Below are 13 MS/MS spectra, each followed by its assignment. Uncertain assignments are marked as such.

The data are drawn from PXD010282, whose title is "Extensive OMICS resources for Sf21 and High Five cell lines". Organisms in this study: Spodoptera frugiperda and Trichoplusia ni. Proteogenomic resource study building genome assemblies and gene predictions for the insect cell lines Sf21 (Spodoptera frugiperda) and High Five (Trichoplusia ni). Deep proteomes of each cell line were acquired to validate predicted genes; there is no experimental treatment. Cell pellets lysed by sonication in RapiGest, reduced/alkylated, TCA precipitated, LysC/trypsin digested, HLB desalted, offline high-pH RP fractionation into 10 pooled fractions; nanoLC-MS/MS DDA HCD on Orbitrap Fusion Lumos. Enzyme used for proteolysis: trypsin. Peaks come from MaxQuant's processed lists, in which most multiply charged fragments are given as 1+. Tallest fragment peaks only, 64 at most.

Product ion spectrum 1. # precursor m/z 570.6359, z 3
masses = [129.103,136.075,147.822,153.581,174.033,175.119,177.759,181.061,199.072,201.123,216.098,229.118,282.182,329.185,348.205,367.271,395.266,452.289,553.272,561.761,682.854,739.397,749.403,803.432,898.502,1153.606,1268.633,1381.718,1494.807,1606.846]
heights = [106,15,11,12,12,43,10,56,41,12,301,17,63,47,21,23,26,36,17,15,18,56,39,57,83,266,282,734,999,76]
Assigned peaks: 175.119 [y1]; 348.205 [y5^2]; 1153.606 [y9]; 1268.633 [y10]; 1381.718 [y11]; 1494.807 [y12]; 216.098 [b2]; 329.185 [b3]; 682.854 [y11-NH3^2]; 739.397 [y12-NH3^2]; 199.072 [b2-NH3]; 201.123 [internal LD-CO]; 229.118 [internal LD]
Peptide: SQILDSEIEHQVRR [90%]
Bonds covered: 6 of 13

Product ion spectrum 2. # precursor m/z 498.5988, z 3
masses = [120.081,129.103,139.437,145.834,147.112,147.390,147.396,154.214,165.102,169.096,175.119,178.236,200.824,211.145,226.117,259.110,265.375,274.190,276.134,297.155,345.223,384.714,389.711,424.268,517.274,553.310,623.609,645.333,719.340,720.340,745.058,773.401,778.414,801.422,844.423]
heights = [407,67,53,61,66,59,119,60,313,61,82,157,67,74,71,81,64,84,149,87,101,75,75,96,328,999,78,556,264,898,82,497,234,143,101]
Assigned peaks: 175.119 [y1]; 345.223 [y3]; 517.274 [y5]; 645.333 [y7]; 773.401 [y9]; 844.423 [y10]; 424.268 [b4]; 553.310 [b5]; 778.414 [b8]; 389.711 [b8^2]; 120.081 [b2-NH3^2]; 169.096 [internal PA]; 226.117 [internal PAG]; 297.155 [internal PAGA]
Peptide: RVPAEPAGAGAGDVAR [99%]
Bonds covered: 9 of 15

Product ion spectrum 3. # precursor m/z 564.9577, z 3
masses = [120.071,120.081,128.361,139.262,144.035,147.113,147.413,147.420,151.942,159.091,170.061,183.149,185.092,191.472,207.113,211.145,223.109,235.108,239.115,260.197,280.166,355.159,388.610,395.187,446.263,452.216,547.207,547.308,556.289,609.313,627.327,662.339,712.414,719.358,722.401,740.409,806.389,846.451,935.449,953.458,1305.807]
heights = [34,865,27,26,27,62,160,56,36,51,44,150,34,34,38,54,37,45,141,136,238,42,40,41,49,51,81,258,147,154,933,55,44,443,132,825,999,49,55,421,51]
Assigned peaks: 147.113 [y1]; 260.197 [y2]; 446.263 [y4]; 547.308 [y5]; 662.339 [y6]; 719.358 [y7]; 806.389 [y8]; 953.458 [y9]; 239.115 [b2]; 556.289 [b5]; 627.327 [b6]; 740.409 [b7]; 395.187 [y8-NH3^2]; 935.449 [y9-H2O]; 609.313 [b6-H2O]; 722.401 [b7-H2O]; 712.414 [a7]; 207.113 [internal FS-CO]; 235.108 [internal FS]; 120.081 [immonium F]
Peptide: THGFLALFSGDTGEIK [99%]
Bonds covered: 11 of 15

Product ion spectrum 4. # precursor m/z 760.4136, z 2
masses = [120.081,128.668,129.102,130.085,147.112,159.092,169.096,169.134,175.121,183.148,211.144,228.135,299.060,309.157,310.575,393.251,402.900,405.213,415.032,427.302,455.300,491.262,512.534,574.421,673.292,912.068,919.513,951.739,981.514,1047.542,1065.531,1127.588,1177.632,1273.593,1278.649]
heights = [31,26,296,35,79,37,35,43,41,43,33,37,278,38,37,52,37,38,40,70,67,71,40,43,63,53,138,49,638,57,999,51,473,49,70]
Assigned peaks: 147.112 [y1]; 393.251 [y3]; 1065.531 [y9]; 1278.649 [y11]; 455.300 [b4]; 1127.588 [b10]; 129.102 [y1-H2O]; 130.085 [y1-NH3]; 427.302 [a4]; 673.292 [internal PMTVED]; 120.081 [immonium F]
Peptide: KLNVPMTVEDFVK [90%]
Bonds covered: 4 of 12

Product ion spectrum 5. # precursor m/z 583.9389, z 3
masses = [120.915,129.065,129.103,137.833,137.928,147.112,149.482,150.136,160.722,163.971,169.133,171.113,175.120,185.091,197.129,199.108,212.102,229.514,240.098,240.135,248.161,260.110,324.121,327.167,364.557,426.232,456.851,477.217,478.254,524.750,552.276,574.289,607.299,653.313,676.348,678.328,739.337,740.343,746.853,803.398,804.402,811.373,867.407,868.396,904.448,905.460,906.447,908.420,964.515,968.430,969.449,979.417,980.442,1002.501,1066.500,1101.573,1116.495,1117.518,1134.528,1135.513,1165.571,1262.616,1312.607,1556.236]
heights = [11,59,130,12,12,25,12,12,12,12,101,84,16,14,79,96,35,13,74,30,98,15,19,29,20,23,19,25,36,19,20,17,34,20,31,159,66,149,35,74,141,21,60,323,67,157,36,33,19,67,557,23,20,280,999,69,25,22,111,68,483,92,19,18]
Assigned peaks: 147.112 [y1]; 248.161 [y2]; 478.254 [y4]; 607.299 [y5]; 678.328 [y6]; 908.420 [y8]; 1134.528 [y10]; 1262.616 [y11]; 746.853 [y13^2]; 129.103 [y1-H2O]; 1116.495 [y10-H2O]; 240.098 [b2-H2O]
Peptide: EQTEKPETEAETETK [90%]
Bonds covered: 9 of 14

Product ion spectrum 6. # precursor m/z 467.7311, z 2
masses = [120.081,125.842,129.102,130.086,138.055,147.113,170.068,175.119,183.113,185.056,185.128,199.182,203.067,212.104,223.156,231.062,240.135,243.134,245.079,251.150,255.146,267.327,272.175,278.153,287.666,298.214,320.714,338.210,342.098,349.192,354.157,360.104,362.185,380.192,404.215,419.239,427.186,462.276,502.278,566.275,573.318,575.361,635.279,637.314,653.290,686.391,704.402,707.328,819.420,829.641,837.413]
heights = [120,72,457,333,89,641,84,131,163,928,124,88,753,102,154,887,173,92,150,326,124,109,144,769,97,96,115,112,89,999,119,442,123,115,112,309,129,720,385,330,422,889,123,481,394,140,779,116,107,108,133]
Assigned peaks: 147.113 [y1]; 278.153 [y2]; 349.192 [y3]; 462.276 [y4]; 575.361 [y5]; 704.402 [y6]; 819.420 [y7]; 231.062 [b2]; 360.104 [b3]; 129.102 [y1-H2O]; 130.086 [y1-NH3]; 686.391 [y6-H2O]; 342.098 [b3-H2O]; 203.067 [a2]; 185.128 [internal LA]; 243.134 [internal EL]; 245.079 [internal DE]; 298.214 [internal LLA]
Peptide: DDELLAMK [99%]
Bonds covered: 7 of 7

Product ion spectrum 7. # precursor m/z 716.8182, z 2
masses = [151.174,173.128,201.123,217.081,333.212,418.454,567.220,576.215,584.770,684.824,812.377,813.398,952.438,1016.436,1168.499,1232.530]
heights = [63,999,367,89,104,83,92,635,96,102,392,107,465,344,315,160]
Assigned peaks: 333.212 [y3]; 812.377 [y8]; 1016.436 [y10]; 201.123 [b2]; 952.438 [y10-CH4SO]; 173.128 [a2]; 217.081 [internal SE]
Peptide: SLSEGM[Oxidation]SSM[Oxidation]ASSVK [90%]
Bonds covered: 4 of 13

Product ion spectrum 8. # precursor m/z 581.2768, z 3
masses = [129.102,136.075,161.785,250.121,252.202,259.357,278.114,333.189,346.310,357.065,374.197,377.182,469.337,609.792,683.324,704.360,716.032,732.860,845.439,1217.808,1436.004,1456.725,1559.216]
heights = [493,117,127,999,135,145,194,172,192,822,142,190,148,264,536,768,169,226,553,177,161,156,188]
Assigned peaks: 333.189 [y3]; 704.360 [y6]; 609.792 [y11^2]; 683.324 [y12^2]; 732.860 [y13^2]; 278.114 [b2]; 377.182 [b3]; 250.121 [a2]; 136.075 [immonium Y]
Peptide: NYVFGQTNNPHHTGR [90%]
Bonds covered: 5 of 14

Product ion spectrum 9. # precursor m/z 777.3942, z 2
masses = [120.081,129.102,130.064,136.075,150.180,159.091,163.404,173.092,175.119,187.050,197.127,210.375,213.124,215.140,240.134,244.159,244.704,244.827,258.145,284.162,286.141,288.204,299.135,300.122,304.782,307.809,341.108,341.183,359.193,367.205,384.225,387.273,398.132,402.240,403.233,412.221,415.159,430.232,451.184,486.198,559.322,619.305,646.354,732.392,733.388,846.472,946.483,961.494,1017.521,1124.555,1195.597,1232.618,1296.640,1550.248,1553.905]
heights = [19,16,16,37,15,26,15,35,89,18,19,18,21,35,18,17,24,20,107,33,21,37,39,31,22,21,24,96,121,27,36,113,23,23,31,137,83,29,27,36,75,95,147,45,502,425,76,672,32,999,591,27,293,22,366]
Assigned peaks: 175.119 [y1]; 288.204 [y2]; 387.273 [y3]; 559.322 [y5]; 646.354 [y6]; 733.388 [y7]; 846.472 [y8]; 961.494 [y9]; 1124.555 [y10]; 1195.597 [y11]; 1296.640 [y12]; 258.145 [b3]; 359.193 [b4]; 430.232 [b5]; 240.134 [b3-H2O]; 341.183 [b4-H2O]; 412.221 [b5-H2O]; 173.092 [internal TA]; 197.127 [internal LT-H2O]; 215.140 [internal LT]; 451.184 [internal TAYD]; 136.075 [immonium Y]
Peptide: SGLTAYDLSSGDVIR [99%]
Bonds covered: 11 of 14

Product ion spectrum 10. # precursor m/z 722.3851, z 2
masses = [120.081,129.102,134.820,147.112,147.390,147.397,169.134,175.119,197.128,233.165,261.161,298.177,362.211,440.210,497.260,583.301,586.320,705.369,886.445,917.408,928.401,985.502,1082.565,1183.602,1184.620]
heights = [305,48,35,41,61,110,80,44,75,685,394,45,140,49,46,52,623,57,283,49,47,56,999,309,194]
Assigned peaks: 147.112 [y1]; 586.320 [y5]; 886.445 [y7]; 985.502 [y8]; 1082.565 [y9]; 1183.602 [y10]; 261.161 [b2]; 362.211 [b3]; 129.102 [y1-H2O]; 705.369 [y6-H2O]; 583.301 [b10-NH3^2]; 233.165 [a2]; 169.134 [internal PV-CO]; 197.128 [internal PV]; 298.177 [internal TPV]; 120.081 [immonium F]
Peptide: FITPVYHPNIDK [99%]
Bonds covered: 6 of 11

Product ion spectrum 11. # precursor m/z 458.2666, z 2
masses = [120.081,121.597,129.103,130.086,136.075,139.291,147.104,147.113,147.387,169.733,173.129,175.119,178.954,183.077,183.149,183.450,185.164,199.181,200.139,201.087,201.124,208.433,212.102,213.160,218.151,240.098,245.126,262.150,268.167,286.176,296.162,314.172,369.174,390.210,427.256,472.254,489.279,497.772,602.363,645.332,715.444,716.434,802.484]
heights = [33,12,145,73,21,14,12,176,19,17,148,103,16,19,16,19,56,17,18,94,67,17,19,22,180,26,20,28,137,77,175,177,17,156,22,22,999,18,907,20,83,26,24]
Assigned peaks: 175.119 [y1]; 262.150 [y2]; 390.210 [y3]; 489.279 [y4]; 602.363 [y5]; 715.444 [y6]; 802.484 [y7]; 201.087 [b2]; 314.172 [b3]; 427.256 [b4]; 245.126 [y2-NH3]; 472.254 [y4-NH3]; 183.077 [b2-H2O]; 296.162 [b3-H2O]; 286.176 [a3]; 173.129 [internal SL-CO]; 185.164 [internal IV-CO]; 201.124 [internal SL]; 213.160 [internal IV]
Peptide: [Acetyl]-ASLIVQSR [99%]
Bonds covered: 7 of 7

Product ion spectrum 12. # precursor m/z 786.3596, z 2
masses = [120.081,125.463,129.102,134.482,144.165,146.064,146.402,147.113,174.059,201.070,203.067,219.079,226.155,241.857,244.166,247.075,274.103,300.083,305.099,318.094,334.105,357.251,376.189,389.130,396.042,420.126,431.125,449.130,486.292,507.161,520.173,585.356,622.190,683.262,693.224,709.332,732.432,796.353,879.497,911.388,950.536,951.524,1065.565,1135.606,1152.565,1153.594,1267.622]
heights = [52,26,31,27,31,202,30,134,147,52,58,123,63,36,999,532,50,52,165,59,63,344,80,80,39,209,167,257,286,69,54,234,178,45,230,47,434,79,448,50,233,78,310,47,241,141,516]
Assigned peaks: 147.113 [y1]; 244.166 [y2]; 357.251 [y3]; 486.292 [y4]; 585.356 [y5]; 732.432 [y6]; 879.497 [y7]; 950.536 [y8]; 1065.565 [y9]; 1267.622 [y11]; 174.059 [b1]; 305.099 [b2]; 420.126 [b3]; 507.161 [b4]; 622.190 [b5]; 693.224 [b6]; 129.102 [y1-H2O]; 226.155 [y2-H2O]; 146.064 [a1]; 203.067 [internal DS]; 219.079 [internal MD-CO]; 247.075 [internal MD]; 274.103 [internal SDA]; 300.083 [internal DSD-H2O]; 318.094 [internal DSD]; 334.105 [internal MDS]; 376.189 [internal FVE]; 389.130 [internal DSDA]; 120.081 [immonium F]
Peptide: [Acetyl]-MMDSDAFFVELPK [99%]
Bonds covered: 12 of 12

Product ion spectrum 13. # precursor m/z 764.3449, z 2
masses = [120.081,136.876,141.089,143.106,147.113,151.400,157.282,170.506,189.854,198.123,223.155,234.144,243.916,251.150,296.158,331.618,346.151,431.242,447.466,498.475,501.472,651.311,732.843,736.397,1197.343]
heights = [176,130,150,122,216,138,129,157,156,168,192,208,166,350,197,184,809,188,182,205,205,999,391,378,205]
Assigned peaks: 147.113 [y1]; 234.144 [y2]; 346.151 [b3]
Peptide: [Gln->pyro-Glu]-QPHLAEM[Oxidation]LDEMSK [60%] / [Gln->pyro-Glu]-QPHLAEMLDEM[Oxidation]SK [30%]
The site of the modification is ambiguous.